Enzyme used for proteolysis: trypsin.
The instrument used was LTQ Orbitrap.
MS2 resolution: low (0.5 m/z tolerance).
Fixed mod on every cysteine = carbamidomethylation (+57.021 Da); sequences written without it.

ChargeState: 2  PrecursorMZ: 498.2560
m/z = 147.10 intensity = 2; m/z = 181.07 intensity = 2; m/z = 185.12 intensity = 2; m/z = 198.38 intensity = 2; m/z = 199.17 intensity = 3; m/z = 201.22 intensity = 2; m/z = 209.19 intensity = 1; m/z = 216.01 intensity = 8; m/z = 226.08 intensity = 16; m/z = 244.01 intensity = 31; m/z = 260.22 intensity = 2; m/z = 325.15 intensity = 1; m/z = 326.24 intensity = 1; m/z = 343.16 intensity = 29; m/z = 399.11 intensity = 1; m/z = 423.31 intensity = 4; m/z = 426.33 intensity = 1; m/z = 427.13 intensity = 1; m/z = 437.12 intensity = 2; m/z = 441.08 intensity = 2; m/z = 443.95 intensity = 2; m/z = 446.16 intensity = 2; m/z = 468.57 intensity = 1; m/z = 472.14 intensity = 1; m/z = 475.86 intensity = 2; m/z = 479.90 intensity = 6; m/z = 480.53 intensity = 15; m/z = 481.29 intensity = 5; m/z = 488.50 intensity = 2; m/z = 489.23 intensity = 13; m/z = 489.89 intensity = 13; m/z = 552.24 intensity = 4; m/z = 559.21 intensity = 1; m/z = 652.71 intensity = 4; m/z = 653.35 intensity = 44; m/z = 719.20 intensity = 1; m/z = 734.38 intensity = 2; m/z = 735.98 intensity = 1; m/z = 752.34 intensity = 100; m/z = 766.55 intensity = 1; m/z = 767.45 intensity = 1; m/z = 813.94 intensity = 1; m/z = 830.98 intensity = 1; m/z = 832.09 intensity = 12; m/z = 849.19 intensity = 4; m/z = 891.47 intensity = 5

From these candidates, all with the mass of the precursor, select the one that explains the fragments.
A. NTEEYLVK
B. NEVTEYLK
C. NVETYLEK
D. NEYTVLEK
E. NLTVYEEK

Best fit: B

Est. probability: 99%
Fragment assignments:
mz,ion
752.34,y6
653.35,y5
244.01,b2
343.16,b3
226.08,b2-H2O
489.23,parent-H2O^2+
216.01,a2
552.24,y4
849.19,b7
423.31,y3
443.95,b4
734.38,y6-H2O
147.10,y1